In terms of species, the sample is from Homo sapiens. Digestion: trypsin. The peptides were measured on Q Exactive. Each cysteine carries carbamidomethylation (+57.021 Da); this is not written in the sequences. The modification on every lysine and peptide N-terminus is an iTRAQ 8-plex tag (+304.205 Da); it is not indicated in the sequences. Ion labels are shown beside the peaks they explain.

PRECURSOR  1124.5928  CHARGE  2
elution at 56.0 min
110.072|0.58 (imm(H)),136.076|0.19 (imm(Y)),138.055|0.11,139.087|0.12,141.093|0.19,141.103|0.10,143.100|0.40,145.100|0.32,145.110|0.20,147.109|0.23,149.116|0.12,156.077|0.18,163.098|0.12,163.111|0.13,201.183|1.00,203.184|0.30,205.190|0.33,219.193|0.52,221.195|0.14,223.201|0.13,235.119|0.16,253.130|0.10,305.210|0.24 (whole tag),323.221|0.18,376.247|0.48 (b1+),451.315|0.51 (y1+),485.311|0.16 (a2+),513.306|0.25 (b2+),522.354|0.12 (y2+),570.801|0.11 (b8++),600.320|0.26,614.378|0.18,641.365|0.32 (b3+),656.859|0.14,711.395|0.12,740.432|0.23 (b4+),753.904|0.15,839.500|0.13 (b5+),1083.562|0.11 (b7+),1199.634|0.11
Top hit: AHQVVEDGYEFFAK (confident)
Chemical formula: C90[13C]14H154N24[15N]2O29; Mass error: -3.3 ppm; Intensity explained: 36%; Bonds covered: 9 of 13; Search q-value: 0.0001; Measured neutral mass: 2247.171 Da; Order not fixed by the main ion series: E6-D7, Y9-F12